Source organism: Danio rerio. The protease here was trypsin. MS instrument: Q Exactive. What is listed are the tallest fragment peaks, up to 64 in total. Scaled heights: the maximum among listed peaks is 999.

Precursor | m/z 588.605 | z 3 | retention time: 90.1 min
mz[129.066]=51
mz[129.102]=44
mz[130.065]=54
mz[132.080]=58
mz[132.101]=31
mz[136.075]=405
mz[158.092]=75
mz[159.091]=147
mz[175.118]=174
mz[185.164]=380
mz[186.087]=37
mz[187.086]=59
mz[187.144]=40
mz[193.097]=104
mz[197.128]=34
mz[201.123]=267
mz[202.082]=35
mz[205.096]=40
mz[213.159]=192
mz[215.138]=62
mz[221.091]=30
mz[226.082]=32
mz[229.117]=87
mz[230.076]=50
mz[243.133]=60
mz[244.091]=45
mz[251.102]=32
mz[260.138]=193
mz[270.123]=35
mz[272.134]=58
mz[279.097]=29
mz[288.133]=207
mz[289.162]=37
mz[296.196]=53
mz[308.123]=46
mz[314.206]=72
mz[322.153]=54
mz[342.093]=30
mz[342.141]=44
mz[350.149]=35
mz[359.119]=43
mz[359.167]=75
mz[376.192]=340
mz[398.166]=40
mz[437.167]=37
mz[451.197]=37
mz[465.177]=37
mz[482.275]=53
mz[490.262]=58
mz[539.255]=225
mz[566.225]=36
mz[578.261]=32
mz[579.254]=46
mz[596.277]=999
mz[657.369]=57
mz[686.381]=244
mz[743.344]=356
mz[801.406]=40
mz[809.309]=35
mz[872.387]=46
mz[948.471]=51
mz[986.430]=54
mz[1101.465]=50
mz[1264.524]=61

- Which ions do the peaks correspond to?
  175.118 y1, 289.162 y2, 376.192 y3, 539.255 y4, 596.277 y5, 743.344 y6, 872.387 y7, 986.430 y8, 1101.465 y9, 1264.524 y10, 213.159 b2, 314.206 b3, 158.092 y1-NH3, 272.134 y2-NH3, 359.167 y3-NH3, 578.261 y5-H2O, 579.254 y5-NH3, 296.196 b3-H2O, 482.275 b4-H2O, 185.164 a2, 193.097 internal GY-CO, 201.123 internal VT, 202.082 internal SN, 205.096 internal FG, 221.091 internal GY, 226.082 internal NE-H2O, 230.076 internal DN, 244.091 internal NE, 251.102 internal YS, 260.138 internal TW-CO, 270.123 internal TW-H2O, 279.097 internal YD, 288.133 internal TW, 308.123 internal GYS, 322.153 internal WY-CO, 350.149 internal WY, 359.119 internal DNE, 451.197 internal TWY, 465.177 internal WYD, 566.225 internal TWYD, 136.075 imm(Y), 159.091 imm(W)

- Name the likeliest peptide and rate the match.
  LVTWYDNEFGYSNR (high)

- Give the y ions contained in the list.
  y1, y2, y3, y4, y5, y6, y7, y8, y9 and y10.

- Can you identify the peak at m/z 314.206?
  The peak at m/z 314.206 is assigned to b3, which represents the first 3 residues (LVT), charge 1+.

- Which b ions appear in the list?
  b2 and b3.